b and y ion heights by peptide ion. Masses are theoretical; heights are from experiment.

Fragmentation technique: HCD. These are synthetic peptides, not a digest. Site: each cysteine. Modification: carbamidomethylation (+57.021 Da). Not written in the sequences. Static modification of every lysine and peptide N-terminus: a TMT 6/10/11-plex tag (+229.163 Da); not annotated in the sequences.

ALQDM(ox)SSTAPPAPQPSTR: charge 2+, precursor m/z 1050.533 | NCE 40
950.505	1.000 (y9+)
301.207	0.880 (b1+)
657.377	0.770 (b4+)
414.291	0.520 (b2+)
685.363	0.370 (y6+)
1021.543	0.330 (y10+)
542.350	0.300 (b3+)
460.251	0.290 (y4+)
1209.622	0.290 (y12+)
1296.654	0.250 (y13+)
175.119	0.210 (y1+)
853.453	0.190 (y8+)
1122.590	0.190 (y11+)
1150.561	0.070 (b9+)
276.167	0.060 (y2+)
756.400	0.060 (y7+)
1079.524	0.060 (b8+)
363.199	0.050 (y3+)
891.444	0.050 (b6+)
978.476	0.040 (b7+)
588.310	0.030 (y5+)
804.412	0.020 (b5+)
475.756	0.010 (y9++)

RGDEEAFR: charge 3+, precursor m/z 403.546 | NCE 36
279.664	1.000 (b3++)
175.119	0.950 (y1+)
408.706	0.650 (b5++)
393.224	0.500 (y3+)
444.225	0.380 (b6++)
322.187	0.310 (y2+)
651.310	0.310 (y5+)
522.267	0.300 (y4+)
344.185	0.200 (b4++)
816.405	0.130 (b5+)
823.358	0.120 (y7+)
517.759	0.080 (b7++)
193.639	0.070 (b1++)
222.150	0.060 (b2++)
887.442	0.060 (b6+)
443.293	0.050 (b2+)
386.271	0.040 (b1+)
558.320	0.040 (b3+)
766.337	0.030 (y6+)
687.362	0.020 (b4+)

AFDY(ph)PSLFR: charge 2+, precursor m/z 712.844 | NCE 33
563.303	1.000 (b3+)
175.119	0.560 (y1+)
862.386	0.510 (y6+)
301.207	0.370 (b1+)
322.187	0.290 (y2+)
806.332	0.240 (b4+)
448.276	0.150 (b2+)
1124.481	0.140 (y8+)
1250.570	0.140 (b8+)
619.356	0.130 (y5+)
1103.501	0.100 (b7+)
435.271	0.090 (y3+)
990.417	0.090 (b6+)
977.413	0.070 (y7+)
522.303	0.020 (y4+)
562.744	0.020 (y8++)
903.385	0.010 (b5+)

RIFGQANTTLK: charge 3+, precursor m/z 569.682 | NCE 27
376.276	1.000 (y1+)
489.360	0.950 (y2+)
590.407	0.820 (y3+)
559.319	0.720 (b8++)
508.796	0.650 (b7++)
609.843	0.530 (b9++)
691.455	0.340 (y4+)
451.774	0.330 (b6++)
805.498	0.190 (y5+)
416.256	0.180 (b5++)
666.385	0.170 (b10++)
352.226	0.070 (b4++)
831.504	0.070 (b5+)
902.541	0.070 (b6+)
323.716	0.060 (b3++)
295.707	0.050 (y3++)
346.231	0.050 (y4++)
876.535	0.050 (y6+)
1016.584	0.040 (b7+)

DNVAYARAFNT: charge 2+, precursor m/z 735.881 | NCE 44
629.346	1.000 (b4+)
558.308	0.700 (b3+)
459.240	0.680 (b2+)
345.197	0.660 (b1+)
792.409	0.330 (b5+)
510.277	0.130 (b7++)
863.446	0.120 (b6+)
1126.564	0.110 (y10+)
234.108	0.050 (y2+)
913.453	0.050 (y8+)
608.315	0.040 (y5+)
679.352	0.040 (y6+)
619.330	0.030 (b9++)
676.351	0.030 (b10++)
842.416	0.030 (y7+)
120.066	0.020 (y1+)
545.796	0.020 (b8++)
1012.521	0.020 (y9+)

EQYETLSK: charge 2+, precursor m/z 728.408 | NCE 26
359.213	1.000 (b1+)
779.377	0.990 (b4+)
677.440	0.920 (y4+)
487.271	0.690 (b2+)
969.545	0.620 (y6+)
463.308	0.570 (y2+)
1097.604	0.570 (y7+)
376.276	0.540 (y1+)
993.509	0.290 (b6+)
650.335	0.270 (b3+)
1080.541	0.250 (b7+)
576.392	0.240 (y3+)
806.482	0.210 (y5+)
880.425	0.170 (b5+)

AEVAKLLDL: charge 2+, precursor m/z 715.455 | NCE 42
430.250	1.000 (b2+)
479.310	0.660 (b5++)
529.318	0.510 (b3+)
301.207	0.500 (b1+)
600.355	0.440 (b4+)
649.908	0.400 (b8++)
535.852	0.360 (b6++)
592.394	0.150 (b7++)
830.555	0.080 (y5+)
901.592	0.080 (y6+)
1000.660	0.060 (y7+)
247.129	0.030 (y2+)
1129.703	0.030 (y8+)
957.613	0.010 (b5+)

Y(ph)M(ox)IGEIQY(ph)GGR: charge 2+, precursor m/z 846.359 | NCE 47
473.200	1.000 (b1+)
175.119	0.700 (y1+)
289.162	0.390 (y3+)
232.140	0.230 (y2+)
773.334	0.220 (y6+)
532.192	0.180 (y4+)
959.398	0.160 (y8+)
620.235	0.080 (b2+)
1072.482	0.070 (y9+)
919.383	0.060 (b5+)
660.250	0.040 (y5+)
902.377	0.040 (y7+)
790.341	0.030 (b4+)

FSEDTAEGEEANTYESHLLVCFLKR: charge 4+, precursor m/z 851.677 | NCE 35
880.425	1.000 (b6+)
897.500	0.900 (y12++)
751.447	0.800 (y10++)
809.388	0.800 (b5+)
708.340	0.700 (b4+)
1009.468	0.700 (b7+)
175.119	0.600 (y1+)
815.969	0.600 (y11++)
1005.046	0.600 (y14++)
1195.532	0.500 (b9+)
707.931	0.400 (y9++)
948.024	0.400 (y13++)
1040.564	0.400 (y15++)
1066.489	0.400 (b8+)
639.402	0.300 (y8++)
952.560	0.300 (y5+)
1051.628	0.300 (y6+)
1164.712	0.300 (y7+)
1198.118	0.300 (y18++)
582.860	0.200 (y7++)
593.313	0.200 (b3+)
1105.085	0.200 (y16++)
1277.797	0.200 (y8+)
1324.574	0.200 (b10+)
472.290	0.100 (y9+++)
501.301	0.100 (y10+++)
632.352	0.100 (y13+++)
1395.611	0.100 (b11+)

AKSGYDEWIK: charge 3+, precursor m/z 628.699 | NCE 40
540.808	1.000 (b6++)
376.276	0.750 (y1+)
605.329	0.560 (b7++)
489.360	0.400 (y2+)
675.439	0.190 (y3+)
804.482	0.180 (y4+)
698.369	0.170 (b8++)
301.207	0.120 (b1+)
401.763	0.110 (b4++)
1080.609	0.090 (b6+)
483.295	0.080 (b5++)
1209.652	0.070 (b7+)
329.736	0.060 (b2++)
919.509	0.060 (y5+)
373.252	0.050 (b3++)
754.911	0.050 (b9++)
658.465	0.030 (b2+)
792.445	0.030 (y9++)
1082.572	0.030 (y6+)
1226.625	0.030 (y8+)
802.519	0.020 (b4+)
1139.593	0.020 (y7+)
1395.731	0.020 (b8+)
745.497	0.010 (b3+)

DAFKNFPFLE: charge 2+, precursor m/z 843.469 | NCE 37
591.340	1.000 (b6++)
517.805	0.600 (b5++)
713.400	0.580 (b8++)
345.197	0.300 (b1+)
639.866	0.250 (b7++)
1034.604	0.210 (b5+)
769.942	0.150 (b9++)
416.234	0.140 (b2+)
505.266	0.120 (y4+)
563.303	0.110 (b3+)
1181.672	0.090 (b6+)
920.561	0.060 (b4+)
1270.703	0.050 (y8+)
1123.635	0.040 (y7+)
148.060	0.030 (y1+)
652.334	0.030 (y5+)
1341.740	0.030 (y9+)
408.213	0.020 (y3+)
1425.793	0.020 (b8+)

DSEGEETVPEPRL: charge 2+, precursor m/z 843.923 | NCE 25
385.256	1.000 (y3+)
1302.590	0.480 (b10+)
1076.495	0.200 (b8+)
611.351	0.160 (y5+)
345.197	0.130 (b1+)
876.378	0.120 (b6+)
778.375	0.110 (b12++)
561.272	0.100 (b3+)
811.467	0.100 (y7+)
747.336	0.090 (b5+)
1126.574	0.070 (y10+)
1342.649	0.060 (y12+)
710.420	0.050 (y6+)
940.510	0.050 (y8+)
977.426	0.050 (b7+)
432.229	0.030 (b2+)